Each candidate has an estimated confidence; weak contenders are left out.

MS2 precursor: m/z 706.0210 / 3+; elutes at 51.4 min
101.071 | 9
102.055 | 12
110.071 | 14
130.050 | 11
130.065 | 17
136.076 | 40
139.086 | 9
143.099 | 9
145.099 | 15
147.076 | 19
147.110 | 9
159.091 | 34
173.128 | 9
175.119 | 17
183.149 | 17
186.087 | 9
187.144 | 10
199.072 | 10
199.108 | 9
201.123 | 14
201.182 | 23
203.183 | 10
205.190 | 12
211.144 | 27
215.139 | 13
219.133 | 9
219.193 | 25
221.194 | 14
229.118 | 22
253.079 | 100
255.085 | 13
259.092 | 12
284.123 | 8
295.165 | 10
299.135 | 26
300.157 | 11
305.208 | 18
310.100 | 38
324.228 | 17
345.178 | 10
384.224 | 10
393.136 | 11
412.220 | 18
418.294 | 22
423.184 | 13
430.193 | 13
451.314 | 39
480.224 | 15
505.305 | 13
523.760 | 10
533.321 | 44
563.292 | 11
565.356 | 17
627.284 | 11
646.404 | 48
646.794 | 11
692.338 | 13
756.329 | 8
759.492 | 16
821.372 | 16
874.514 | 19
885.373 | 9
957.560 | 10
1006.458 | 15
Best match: (+304.21)-LDILDTAGQEEYSAMR
Estimated probability: 99%
Molecular formula: C83[13C]7H146N23[15N]O32S | Calculated mass: 2115.0461 Da | Matched intensity: 24% | Cleavages seen: 9 of 15 | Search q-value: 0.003 | Precursor neutral mass: 2115.041 Da | Specificity: one end was not made by the enzyme | Residues whose order the peaks leave open: T6-Q9, Y12-M15
Peaks accounted for:
101.071 | 9 "imm Q"
102.055 | 12 "imm E"
110.071 | 14 "none"
130.050 | 11 "none"
130.065 | 17 "none"
136.076 | 40 "imm Y"
139.086 | 9 "none"
143.099 | 9 "none"
145.099 | 15 "none"
147.076 | 19 "none"
147.110 | 9 "none"
159.091 | 34 "none"
173.128 | 9 "none"
175.119 | 17 "y1"
183.149 | 17 "none"
186.087 | 9 "none"
187.144 | 10 "none"
199.072 | 10 "none"
199.108 | 9 "none"
201.123 | 14 "none"
201.182 | 23 "none"
203.183 | 10 "none"
205.190 | 12 "none"
211.144 | 27 "none"
215.139 | 13 "none"
219.133 | 9 "none"
219.193 | 25 "none"
221.194 | 14 "none"
229.118 | 22 "none"
253.079 | 100 "none"
255.085 | 13 "none"
259.092 | 12 "none"
284.123 | 8 "none"
295.165 | 10 "none"
299.135 | 26 "none"
300.157 | 11 "none"
305.208 | 18 "none"
310.100 | 38 "none"
324.228 | 17 "none"
345.178 | 10 "none"
384.224 | 10 "none"
393.136 | 11 "none"
412.220 | 18 "none"
418.294 | 22 "b1"
423.184 | 13 "none"
430.193 | 13 "none"
451.314 | 39 "none"
480.224 | 15 "none"
505.305 | 13 "none"
523.760 | 10 "none"
533.321 | 44 "b2"
563.292 | 11 "none"
565.356 | 17 "none"
627.284 | 11 "y5"
646.404 | 48 "b3"
646.794 | 11 "none"
692.338 | 13 "none"
756.329 | 8 "y6"
759.492 | 16 "b4"
821.372 | 16 "none"
874.514 | 19 "b5"
885.373 | 9 "y7"
957.560 | 10 "b6-H2O"
1006.458 | 15 "none"

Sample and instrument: Sample species: Penaeus vannamei. Digested with trypsin. Recorded on Q Exactive HF.